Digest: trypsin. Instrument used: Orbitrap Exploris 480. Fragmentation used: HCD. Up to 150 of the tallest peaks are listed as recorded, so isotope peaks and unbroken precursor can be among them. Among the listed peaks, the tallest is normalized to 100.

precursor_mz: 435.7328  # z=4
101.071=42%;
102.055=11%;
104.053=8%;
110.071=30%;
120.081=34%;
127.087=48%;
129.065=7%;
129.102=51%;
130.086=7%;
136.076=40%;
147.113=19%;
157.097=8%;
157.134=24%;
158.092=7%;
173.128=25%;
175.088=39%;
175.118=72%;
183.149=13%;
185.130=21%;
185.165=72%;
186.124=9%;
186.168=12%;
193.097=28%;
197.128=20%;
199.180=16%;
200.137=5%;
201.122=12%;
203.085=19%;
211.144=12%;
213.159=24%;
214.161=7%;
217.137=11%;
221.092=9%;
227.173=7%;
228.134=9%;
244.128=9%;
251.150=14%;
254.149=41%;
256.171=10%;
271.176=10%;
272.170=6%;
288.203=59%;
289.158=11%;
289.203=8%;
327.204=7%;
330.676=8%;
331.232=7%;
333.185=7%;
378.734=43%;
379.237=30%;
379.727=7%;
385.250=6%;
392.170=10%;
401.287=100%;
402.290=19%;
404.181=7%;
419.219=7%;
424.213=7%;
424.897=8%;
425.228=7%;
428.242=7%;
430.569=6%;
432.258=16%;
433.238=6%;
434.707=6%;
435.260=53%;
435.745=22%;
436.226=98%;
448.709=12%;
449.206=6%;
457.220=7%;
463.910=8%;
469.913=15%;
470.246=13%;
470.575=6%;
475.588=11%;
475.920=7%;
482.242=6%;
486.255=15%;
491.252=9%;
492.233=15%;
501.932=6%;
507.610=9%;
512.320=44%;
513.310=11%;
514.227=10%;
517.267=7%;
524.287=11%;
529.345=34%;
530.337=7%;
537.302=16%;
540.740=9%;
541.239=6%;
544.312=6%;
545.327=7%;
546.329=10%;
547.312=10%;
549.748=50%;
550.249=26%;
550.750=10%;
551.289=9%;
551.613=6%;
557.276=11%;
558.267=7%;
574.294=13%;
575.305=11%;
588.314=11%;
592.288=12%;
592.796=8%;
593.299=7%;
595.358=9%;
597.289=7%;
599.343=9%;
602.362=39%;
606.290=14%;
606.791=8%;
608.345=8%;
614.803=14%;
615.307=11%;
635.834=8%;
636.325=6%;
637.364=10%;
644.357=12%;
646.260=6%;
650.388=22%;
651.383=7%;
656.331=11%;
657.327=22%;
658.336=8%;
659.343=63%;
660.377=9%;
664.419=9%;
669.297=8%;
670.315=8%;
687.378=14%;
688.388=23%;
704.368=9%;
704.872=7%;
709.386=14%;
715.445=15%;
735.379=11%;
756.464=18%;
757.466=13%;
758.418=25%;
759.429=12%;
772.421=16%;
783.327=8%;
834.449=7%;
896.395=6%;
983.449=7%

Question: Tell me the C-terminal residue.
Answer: Arginine (R).

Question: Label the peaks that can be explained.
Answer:
  175.12 y1
  288.20 y2
  401.29 y3
  529.35 y4
  475.59 y12(3+)
  203.09 b2
  669.30 b6
  492.23 b9(2+)
  549.75 b10(2+)
  606.29 b11(2+)
  670.32 b12(2+)
  158.09 y1-NH3
  271.18 y2-NH3
  512.32 y4-NH3
  635.83 y11-NH3(2+)
  704.37 y12-NH3(2+)
  540.74 b10-H2O(2+)
  597.29 b11-H2O(2+)
  175.09 a2
  101.07 imm(Q)
  102.06 imm(E)
  104.05 imm(M)
  110.07 imm(H)
  402.29 y3 13C
  475.92 y12(3+) 13C
  541.24 b10-H2O(2+) 13C
  550.25 b10(2+) 13C
  550.75 b10(2+) 13C2
  606.79 b11(2+) 13C
  704.87 y12-NH3(2+) 13C

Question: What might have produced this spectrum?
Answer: AMLHTDKGEDLQLIR
Confidence: very strong, 99%

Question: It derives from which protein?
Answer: Anaerobic ribonucleoside-triphosphate reductase (nrdD, A0A6N2UQF2, Bacteroides intestinalis), residues 27 to 41; it is shared, with other genes numbering 7.